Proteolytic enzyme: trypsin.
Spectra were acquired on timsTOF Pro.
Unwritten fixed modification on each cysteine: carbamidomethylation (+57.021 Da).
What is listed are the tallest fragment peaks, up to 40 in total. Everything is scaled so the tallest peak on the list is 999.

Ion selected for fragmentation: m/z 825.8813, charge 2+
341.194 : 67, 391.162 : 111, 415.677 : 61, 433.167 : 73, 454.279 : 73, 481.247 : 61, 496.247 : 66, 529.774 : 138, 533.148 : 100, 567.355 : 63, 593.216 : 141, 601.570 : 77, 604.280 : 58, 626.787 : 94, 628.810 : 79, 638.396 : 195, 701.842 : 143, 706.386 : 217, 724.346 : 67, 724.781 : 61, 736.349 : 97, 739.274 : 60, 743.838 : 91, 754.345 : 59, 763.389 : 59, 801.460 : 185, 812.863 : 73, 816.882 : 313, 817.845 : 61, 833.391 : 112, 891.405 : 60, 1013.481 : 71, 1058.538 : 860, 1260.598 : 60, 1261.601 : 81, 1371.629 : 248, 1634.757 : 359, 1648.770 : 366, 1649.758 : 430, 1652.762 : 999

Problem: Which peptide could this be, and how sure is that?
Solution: FDQSDPCYALLGHK - secure

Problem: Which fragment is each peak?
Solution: 341.194 (y(3)) | 391.162 (b(3)) | 454.279 (y(4)) | 481.247 (y(8) 2+) | 529.774 (y(9) 2+) | 567.355 (y(5)) | 593.216 (b(5)) | 638.396 (y(6)) | 801.460 (y(7)) | 816.882 (parent-H2O 2+) | 1058.538 (y(9)) | 1260.598 (y(11)) | 1261.601 (y(11) M+1) | 1371.629 (y(12)-NH3)

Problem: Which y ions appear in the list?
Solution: y3, y4, y5, y6, y7, y8, y9 and y11.

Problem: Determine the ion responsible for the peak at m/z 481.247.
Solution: m/z 481.247 is y(8) 2+: the last 8 residues (CYALLGHK), charge 2+.

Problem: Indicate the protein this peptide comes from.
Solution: Uncharacterized protein LOC109067214 isoform X2 (LOC109067214, A0A9R0ADV1, Cyprinus carpio), residues 593 to 606.